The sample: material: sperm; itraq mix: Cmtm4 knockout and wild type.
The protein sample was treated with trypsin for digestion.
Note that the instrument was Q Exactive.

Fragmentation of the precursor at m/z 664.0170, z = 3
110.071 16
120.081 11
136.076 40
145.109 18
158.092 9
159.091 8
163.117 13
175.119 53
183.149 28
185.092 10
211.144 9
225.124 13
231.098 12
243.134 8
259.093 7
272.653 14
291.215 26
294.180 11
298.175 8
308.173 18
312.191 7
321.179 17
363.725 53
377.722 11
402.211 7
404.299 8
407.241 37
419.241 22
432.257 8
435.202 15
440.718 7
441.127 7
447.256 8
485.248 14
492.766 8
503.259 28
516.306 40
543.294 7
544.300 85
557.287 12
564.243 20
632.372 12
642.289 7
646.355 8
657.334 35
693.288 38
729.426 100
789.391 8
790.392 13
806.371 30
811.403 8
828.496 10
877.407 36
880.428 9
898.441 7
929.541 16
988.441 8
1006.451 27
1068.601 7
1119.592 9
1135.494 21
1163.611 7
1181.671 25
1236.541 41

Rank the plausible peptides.
[iTRAQ4plex]-QETPGPGSYTVPSLLGSR
Confidence in the match: 0.99

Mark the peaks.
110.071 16 n/a
120.081 11 n/a
136.076 40 imm Y
145.109 18 cleaved tag
158.092 9 y(1)-NH3
159.091 8 n/a
163.117 13 n/a
175.119 53 y(1)
183.149 28 n/a
185.092 10 n/a
211.144 9 n/a
225.124 13 n/a
231.098 12 n/a
243.134 8 n/a
259.093 7 n/a
272.653 14 n/a
291.215 26 n/a
294.180 11 n/a
298.175 8 internal-TVP
308.173 18 n/a
312.191 7 n/a
321.179 17 n/a
363.725 53 n/a
377.722 11 n/a
402.211 7 b(2)
404.299 8 n/a
407.241 37 n/a
419.241 22 n/a
432.257 8 y(4)
435.202 15 n/a
440.718 7 n/a
441.127 7 n/a
447.256 8 n/a
485.248 14 b(3)-H2O
492.766 8 n/a
503.259 28 b(3)
516.306 40 n/a
543.294 7 n/a
544.300 85 n/a
557.287 12 n/a
564.243 20 n/a
632.372 12 y(6)
642.289 7 n/a
646.355 8 n/a
657.334 35 b(5)
693.288 38 n/a
729.426 100 y(7)
789.391 8 n/a
790.392 13 n/a
806.371 30 n/a
811.403 8 b(7)
828.496 10 y(8)
877.407 36 n/a
880.428 9 b(8)-H2O
898.441 7 b(8)
929.541 16 y(9)
988.441 8 n/a
1006.451 27 n/a
1068.601 7 n/a
1119.592 9 n/a
1135.494 21 n/a
1163.611 7 n/a
1181.671 25 n/a
1236.541 41 n/a

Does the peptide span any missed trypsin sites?
The peptide contains none.

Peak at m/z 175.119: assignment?
That's y(1) at m/z 175.119, in other words the last residue (R), charge 1+.